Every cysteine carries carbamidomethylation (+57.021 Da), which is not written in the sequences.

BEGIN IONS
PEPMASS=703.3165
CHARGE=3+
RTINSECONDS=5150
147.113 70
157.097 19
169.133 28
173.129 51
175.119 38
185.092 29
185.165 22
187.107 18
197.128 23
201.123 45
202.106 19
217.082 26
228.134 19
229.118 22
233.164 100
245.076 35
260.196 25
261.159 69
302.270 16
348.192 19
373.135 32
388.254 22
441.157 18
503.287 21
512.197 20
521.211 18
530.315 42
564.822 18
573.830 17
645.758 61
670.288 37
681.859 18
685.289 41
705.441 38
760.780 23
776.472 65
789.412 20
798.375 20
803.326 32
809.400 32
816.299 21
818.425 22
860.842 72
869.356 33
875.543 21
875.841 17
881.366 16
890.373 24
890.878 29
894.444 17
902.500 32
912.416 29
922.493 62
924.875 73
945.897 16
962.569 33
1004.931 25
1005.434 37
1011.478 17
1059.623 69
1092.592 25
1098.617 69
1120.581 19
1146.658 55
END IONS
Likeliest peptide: VTQGCFSFLPDLSDDQIK and a calcium ion in place of two protons (+37.947 Da), position not fixed by the fragments
Posterior probability: 0.40
Ions assigned:
147.11,y1
173.13,a2
201.12,b2
670.29,y17+++
1005.43,y17++ M+1
890.88,y15++ M+1
1004.93,y17++
260.20,y2
890.37,y15++
818.43,y7
388.25,y3
503.29,y4
881.37,y15-H2O++
945.90,y16-NH3++

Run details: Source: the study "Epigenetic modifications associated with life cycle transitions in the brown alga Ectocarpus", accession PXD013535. Material from Ectocarpus siliculosus was analysed. The study surveys histone post-translational modifications in the brown alga Ectocarpus by mass spectrometry of gel-purified histones. It combines this census with ChIP-seq and RNA-seq of sporophyte and gametophyte generations to relate histone marks to generation-biased gene expression. The deposited runs are identification runs. Experimental condition: strain: Ec32; material: histones from isolated nuclei; extract: acid-extracted histones, SDS-PAGE gel band, protease digest. The digest was prepared with trypsin. Fragment spectra were generated by HCD and measured on Q Exactive HF-X.